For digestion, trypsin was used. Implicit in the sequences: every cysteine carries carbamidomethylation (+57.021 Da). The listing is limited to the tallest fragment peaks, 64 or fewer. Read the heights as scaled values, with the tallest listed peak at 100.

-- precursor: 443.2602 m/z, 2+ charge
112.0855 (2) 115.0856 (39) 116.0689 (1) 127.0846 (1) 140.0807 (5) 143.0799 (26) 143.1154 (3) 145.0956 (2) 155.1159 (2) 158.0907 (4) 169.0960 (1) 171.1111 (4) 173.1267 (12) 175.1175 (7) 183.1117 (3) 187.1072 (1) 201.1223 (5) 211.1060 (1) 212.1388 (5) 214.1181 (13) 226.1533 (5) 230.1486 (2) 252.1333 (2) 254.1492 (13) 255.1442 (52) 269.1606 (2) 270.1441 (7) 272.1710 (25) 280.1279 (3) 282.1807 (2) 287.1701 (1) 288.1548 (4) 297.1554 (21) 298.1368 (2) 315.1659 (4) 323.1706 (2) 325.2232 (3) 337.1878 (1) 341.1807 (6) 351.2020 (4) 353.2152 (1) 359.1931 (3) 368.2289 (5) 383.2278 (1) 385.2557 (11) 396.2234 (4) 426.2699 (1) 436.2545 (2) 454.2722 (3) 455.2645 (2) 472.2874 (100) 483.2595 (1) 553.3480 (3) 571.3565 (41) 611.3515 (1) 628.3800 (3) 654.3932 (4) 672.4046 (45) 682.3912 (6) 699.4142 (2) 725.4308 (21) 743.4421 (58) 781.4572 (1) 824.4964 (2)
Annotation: immonium R-17 = 112.0855 | y_1-17 = 158.0907 | b_2-18 = 169.0960 | SL-28 internal = 173.1267 | y_1 = 175.1175 | SL-18 internal = 183.1117 | b_2 = 187.1072 | SL internal = 201.1223 | y_2-17 = 255.1442 | y_2 = 272.1710 | a_3 = 287.1701 | b_3-18 = 297.1554 | b_3-17 = 298.1368 | b_3 = 315.1659 | y_3-17 = 368.2289 | y_3 = 385.2557 | b_4-18 = 396.2234 | y_4-18 = 454.2722 | y_4-17 = 455.2645 | y_4 = 472.2874 | b_5-18 = 483.2595 | y_5-18 = 553.3480 | y_5 = 571.3565 | y_6-17 = 682.3912 | y_6 = 699.4142
Putative peptide: VSQVSLPR 0.75; alternatively something else 0.25